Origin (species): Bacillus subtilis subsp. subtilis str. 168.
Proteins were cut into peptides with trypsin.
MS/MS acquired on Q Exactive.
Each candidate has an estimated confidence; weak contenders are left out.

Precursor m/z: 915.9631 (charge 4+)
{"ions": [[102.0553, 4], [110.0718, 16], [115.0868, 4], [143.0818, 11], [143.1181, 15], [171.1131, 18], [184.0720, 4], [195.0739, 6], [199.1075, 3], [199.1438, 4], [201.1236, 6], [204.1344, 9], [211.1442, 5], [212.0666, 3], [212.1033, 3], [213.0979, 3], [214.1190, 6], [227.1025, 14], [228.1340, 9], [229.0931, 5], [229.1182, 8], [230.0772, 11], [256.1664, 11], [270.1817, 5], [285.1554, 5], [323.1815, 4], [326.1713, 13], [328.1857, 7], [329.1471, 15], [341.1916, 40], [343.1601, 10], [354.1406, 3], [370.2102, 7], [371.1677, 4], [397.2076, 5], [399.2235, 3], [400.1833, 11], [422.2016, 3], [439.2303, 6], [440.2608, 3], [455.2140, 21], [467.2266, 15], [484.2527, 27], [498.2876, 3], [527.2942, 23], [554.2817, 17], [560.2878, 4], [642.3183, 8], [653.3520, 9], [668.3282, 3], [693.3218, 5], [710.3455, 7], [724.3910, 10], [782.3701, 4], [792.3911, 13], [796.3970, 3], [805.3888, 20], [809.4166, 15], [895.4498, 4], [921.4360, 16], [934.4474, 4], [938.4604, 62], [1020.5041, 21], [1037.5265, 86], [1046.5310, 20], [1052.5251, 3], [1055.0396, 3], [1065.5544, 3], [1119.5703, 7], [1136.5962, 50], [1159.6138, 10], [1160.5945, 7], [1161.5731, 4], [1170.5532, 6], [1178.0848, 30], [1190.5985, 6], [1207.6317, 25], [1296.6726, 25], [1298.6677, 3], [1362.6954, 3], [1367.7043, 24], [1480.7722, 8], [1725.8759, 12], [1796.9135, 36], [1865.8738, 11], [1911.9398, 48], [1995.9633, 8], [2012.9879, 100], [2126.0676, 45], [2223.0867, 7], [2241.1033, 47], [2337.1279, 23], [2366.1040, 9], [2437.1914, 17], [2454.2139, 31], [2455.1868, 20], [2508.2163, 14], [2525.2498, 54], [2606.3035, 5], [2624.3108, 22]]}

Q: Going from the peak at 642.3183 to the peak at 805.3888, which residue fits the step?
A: The residue matching the gap of 163.0705 is tyrosine (Y), residue mass 163.0633.

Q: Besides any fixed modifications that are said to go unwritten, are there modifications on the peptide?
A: No, none to report.

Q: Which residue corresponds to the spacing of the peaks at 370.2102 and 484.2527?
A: Delta = 114.0425; match: asparagine (N) (residue mass 114.0429).

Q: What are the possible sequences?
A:
1) AALNNPEVEVVAVNDLTDANMLAHLLQYDSVHGK (very high, 99%)

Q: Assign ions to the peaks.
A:
mz,ion
102.0553,E immonium
110.0718,H immonium
115.0868,a2
143.0818,b2
143.1181,VA-CO internal
171.1131,VA internal
199.1075,PE-CO internal
199.1438,VV internal
201.1236,EV-CO internal
204.1344,y2
212.1033,NP internal
214.1190,VN internal
227.1025,PE internal
228.1340,LN internal
229.0931,NN internal
229.1182,EV internal
230.0772,ND internal
256.1664,b3
270.1817,VVA internal
285.1554,AVN internal
323.1815,y3-H2O
326.1713,PEV internal
328.1857,VEV internal
329.1471,VND internal
341.1916,y3
343.1601,NDL internal
370.2102,b4
399.2235,EVVA internal
400.1833,AVND internal
439.2303,LNNP internal
440.2608,y4
455.2140,PEVE internal
467.2266,y8++
484.2527,b5
527.2942,y5
554.2817,PEVEV internal
642.3183,y6
653.3520,PEVEVV internal
693.3218,b7-NH3
710.3455,b7
792.3911,b8-NH3
805.3888,y7
809.4166,b8
921.4360,b9-NH3
938.4604,b9
1020.5041,b10-NH3
1037.5265,b10
1046.5310,y9
1119.5703,b11-NH3
1136.5962,b11
1159.6138,y10
1178.0848,y21++
1190.5985,b12-NH3
1207.6317,b12
1296.6726,y11
1367.7043,y12
1725.8759,y15
1796.9135,y16
1911.9398,y17
1995.9633,y18-NH3
2012.9879,y18
2126.0676,y19
2223.0867,y20-H2O
2241.1033,y20
2337.1279,y21-H2O
2437.1914,y22-NH3
2454.2139,y22
2508.2163,y23-NH3
2525.2498,y23
2606.3035,y24-H2O
2624.3108,y24

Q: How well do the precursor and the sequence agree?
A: The m/z calculates to 915.9636, so the error is -0.6 ppm.

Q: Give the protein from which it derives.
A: Glyceraldehyde-3-phosphate dehydrogenase 1 (gapA, P09124), residues 20 to 53.

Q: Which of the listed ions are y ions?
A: y2, y3, y4, y5, y6, y7, y8, y9, y10, y11, y12, y15, y16, y17, y18, y19, y20, y21, y22, y23 and y24.

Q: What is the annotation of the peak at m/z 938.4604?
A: Peak at m/z 938.4604, assigned b9: the first 9 residues (AALNNPEVE), charge 1+.